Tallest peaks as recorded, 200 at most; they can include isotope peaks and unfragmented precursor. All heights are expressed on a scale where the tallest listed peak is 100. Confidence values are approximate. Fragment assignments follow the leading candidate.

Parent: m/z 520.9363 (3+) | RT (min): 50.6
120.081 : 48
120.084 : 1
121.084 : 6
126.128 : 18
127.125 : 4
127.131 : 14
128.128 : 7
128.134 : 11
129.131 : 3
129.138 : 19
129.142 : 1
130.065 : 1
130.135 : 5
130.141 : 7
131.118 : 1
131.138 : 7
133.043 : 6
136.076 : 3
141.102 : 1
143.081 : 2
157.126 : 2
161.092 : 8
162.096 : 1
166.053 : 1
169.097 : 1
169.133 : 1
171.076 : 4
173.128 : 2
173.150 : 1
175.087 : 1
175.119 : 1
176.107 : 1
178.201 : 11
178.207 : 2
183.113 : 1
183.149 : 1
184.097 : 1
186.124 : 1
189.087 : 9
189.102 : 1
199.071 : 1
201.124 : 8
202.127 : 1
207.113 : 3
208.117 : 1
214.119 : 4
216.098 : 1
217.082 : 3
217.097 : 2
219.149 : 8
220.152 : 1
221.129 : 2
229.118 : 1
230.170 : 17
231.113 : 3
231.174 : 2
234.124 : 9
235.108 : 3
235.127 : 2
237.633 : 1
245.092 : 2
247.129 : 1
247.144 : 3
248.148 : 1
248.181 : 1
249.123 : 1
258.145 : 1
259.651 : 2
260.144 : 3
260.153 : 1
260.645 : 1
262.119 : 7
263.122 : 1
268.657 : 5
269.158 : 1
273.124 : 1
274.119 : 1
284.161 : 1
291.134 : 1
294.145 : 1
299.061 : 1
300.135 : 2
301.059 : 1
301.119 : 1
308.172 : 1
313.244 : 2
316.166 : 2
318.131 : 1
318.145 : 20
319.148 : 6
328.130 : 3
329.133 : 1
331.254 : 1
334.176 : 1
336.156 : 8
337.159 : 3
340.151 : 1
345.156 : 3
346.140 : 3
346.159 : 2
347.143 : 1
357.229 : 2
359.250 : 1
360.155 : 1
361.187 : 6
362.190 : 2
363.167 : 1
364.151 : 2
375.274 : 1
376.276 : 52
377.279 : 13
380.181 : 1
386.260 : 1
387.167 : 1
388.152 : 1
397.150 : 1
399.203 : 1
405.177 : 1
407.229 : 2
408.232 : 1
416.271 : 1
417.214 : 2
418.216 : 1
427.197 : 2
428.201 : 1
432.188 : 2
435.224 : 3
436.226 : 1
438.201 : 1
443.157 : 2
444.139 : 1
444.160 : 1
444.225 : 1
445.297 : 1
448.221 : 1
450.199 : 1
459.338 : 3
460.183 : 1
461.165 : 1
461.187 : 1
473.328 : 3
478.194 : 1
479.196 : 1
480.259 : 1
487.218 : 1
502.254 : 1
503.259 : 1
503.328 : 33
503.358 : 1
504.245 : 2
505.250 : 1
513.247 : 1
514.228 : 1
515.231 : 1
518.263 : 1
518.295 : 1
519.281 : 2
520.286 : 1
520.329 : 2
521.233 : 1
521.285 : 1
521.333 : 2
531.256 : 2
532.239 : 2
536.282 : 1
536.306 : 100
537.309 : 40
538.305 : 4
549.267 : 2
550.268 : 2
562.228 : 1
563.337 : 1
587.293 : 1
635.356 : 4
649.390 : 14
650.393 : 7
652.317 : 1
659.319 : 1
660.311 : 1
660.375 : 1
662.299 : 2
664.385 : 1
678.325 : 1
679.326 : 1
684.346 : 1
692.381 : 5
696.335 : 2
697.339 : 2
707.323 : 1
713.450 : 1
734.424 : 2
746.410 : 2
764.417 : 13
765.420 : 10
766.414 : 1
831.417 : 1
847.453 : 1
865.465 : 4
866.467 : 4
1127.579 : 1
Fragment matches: 376.276: y1 +K(tmt), 536.306: y2 +C(cam), 268.657: y2²⁺, 649.390: y3 +I, 764.417: y4 +D, 865.465: y5 +T, 189.087: b2 +TS, 336.156: b3 +F, 435.224: b4 +V, 549.267: b5 +N, 696.335: b6 +F, 359.250: y1-NH3, 518.295: y2-H2O, 519.281: y2-NH3, 260.144: y2-NH3²⁺, 746.410: y4-H2O, 847.453: y5-H2O, 171.076: b2-H2O, 318.145: b3-H2O, 417.214: b4-H2O, 531.256: b5-H2O, 532.239: b5-NH3, 678.325: b6-H2O, 161.092: a2, 407.229: a4, 186.124: internal VN-CO, 199.071: internal TD-H2O, 201.124: internal DI-CO, 207.113: internal SF-CO, 214.119: internal VN, 217.082: internal TD, 217.097: internal SF-H2O, 219.149: internal FV-CO, 221.129: internal FT-CO, 229.118: internal DI, 231.113: internal FT-H2O, 234.124: internal NF-CO, 235.108: internal SF, 247.144: internal FV, 249.123: internal FT, 262.119: internal NF, 316.166: internal SFV-H2O, 334.176: internal SFV, 345.156: internal NFT-H2O, 346.140: internal FTD-H2O, 361.187: internal FVN, 363.167: internal NFT, 364.151: internal FTD, 448.221: internal SFVN, 478.194: internal NFTD, 120.081: imm F, 133.043: imm C(cam), 230.170: cleaved tag, 126.128: tag reporter, 127.125: tag reporter, 127.131: tag reporter, 128.128: tag reporter, 128.134: tag reporter, 129.131: tag reporter, 129.138: tag reporter, 129.142: tag reporter, 130.135: tag reporter, 130.141: tag reporter, 131.138: tag reporter, 121.084: imm F isotope, 162.096: a2 isotope, 202.127: internal DI-CO isotope, 208.117: internal SF-CO isotope, 220.152: internal FV-CO isotope, 231.174: cleaved tag isotope, 235.127: internal NF-CO isotope, 248.148: internal FV isotope, 260.645: y2-NH3²⁺ isotope, 263.122: internal NF isotope, 269.158: y2²⁺ isotope, 319.148: b3-H2O isotope, 337.159: b3 isotope, 346.159: internal NFT-H2O isotope, 347.143: internal FTD-H2O isotope, 362.190: internal FVN isotope, 377.279: y1 isotope, 408.232: a4 isotope, 418.216: b4-H2O isotope, 436.226: b4 isotope, 520.286: y2-NH3 isotope, 537.309: y2 isotope, 650.393: y3 isotope, 679.326: b6-H2O isotope, 697.339: b6 isotope, 765.420: y4 isotope, 866.467: y5 isotope
Assignment: TSFVNFTDIC(cam)K(tmt)
Probability: 0.99
Alternative assignments: none in contention
Mods: carbamidomethylation on C10 and a TMT 6/10/11-plex tag on K11
Formula: C67[13C]4H110N15[15N]O21S
Precursor mass error: +0.9 ppm
Matched intensity: 77%
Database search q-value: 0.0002
Order taken from the database: T1-S2

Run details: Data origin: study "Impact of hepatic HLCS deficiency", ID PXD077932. The origin of the sample is Mus musculus. Sample details: run type: fraction series; material: liver; genotype: Hlcs floxed; time: 24 h fasted; tmt mix: eGFP-injected control and iCre-injected Hlcs liver knockout; fraction: 2. Digested with trypsin. The peptide ions were fragmented by HCD; the mass spectrometer was Orbitrap Fusion Lumos.